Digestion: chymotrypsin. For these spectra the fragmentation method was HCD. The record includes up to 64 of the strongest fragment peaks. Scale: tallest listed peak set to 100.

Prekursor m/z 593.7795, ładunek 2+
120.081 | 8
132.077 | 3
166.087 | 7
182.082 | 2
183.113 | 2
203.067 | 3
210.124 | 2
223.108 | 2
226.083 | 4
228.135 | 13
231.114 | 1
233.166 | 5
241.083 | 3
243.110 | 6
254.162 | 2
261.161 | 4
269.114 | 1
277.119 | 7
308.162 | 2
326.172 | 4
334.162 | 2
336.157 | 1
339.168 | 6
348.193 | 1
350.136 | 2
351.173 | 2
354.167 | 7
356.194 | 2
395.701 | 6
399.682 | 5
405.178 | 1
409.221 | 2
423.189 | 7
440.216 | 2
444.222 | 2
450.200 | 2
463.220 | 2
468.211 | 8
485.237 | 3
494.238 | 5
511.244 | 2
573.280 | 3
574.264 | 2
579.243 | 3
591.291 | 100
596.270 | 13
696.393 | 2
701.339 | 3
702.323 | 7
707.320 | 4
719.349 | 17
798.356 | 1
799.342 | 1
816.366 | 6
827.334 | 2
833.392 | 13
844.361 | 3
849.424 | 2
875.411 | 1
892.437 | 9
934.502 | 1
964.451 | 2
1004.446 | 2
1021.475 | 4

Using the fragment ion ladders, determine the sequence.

From precursor m/z 593.7795 and charge 2+, the neutral mass comes to 1185.544 Da.

y series, C-terminal end first, starting from the mass of water plus a proton (19.018):
y1 166.087: +147.069 = F
y2 223.108: +57.021 = G
y4 494.238: +271.130 = tentatively D + R, order unknown
y5 591.291: +97.053 = P
y6 719.349: +128.058 = Q
y7 833.392: +114.043 = N
What remains between the final y ion and the whole peptide (MH+)? 353.16 = an unassigned stretch

b ladder from the N-terminus, baseline proton = 1.007:
b? 241.083: +240.076 = an unassigned stretch
b? 354.167: +113.084 = L/I
b? 468.211: +114.044 = N
b? 596.270: +128.059 = Q
b? 849.424: +253.154 = tentatively P + R, order unknown
b? 964.451: +115.027 = D
b? 1021.475: +57.024 = G
Mass difference, last b ion to MH+ minus H2O: 147.07 = F

Across the two ladders, b 849.424 to the complement of y 494.238: 156.10 = R

Sequence with mass gaps: (240.076 Da)LNQPRDGF. Read L as L or I.

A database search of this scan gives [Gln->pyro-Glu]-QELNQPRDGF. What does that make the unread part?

240.076 = [Gln->pyro-Glu]-QE (calculated 240.075)
Whole peptide: calculated 1185.541 Da, measured 1185.544.

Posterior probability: 0.99
Identified fragments:
y5 591.291
y6 719.349
y7 833.392
int LN 228.135
b5 596.270
b4 468.211
imm. F 120.081
b3 354.167
y1 166.087
y6-NH3 702.323
y7-NH3 816.366
int NQ 243.110
y4 494.238
b9 1021.475
a3 326.172
b5-NH3 579.243
b2 241.083
y6-H2O 701.339
y5-H2O 573.280
int ELNQ 485.237
b4-H2O 450.200
int LNQ 356.194
a4 440.216
int PR 254.162
y6-H2O^2 351.173
y5-NH3 574.264
b9^2 511.244
y2 223.108
b9-NH3 1004.446
b8 964.451
b7 849.424
b3-H2O 336.157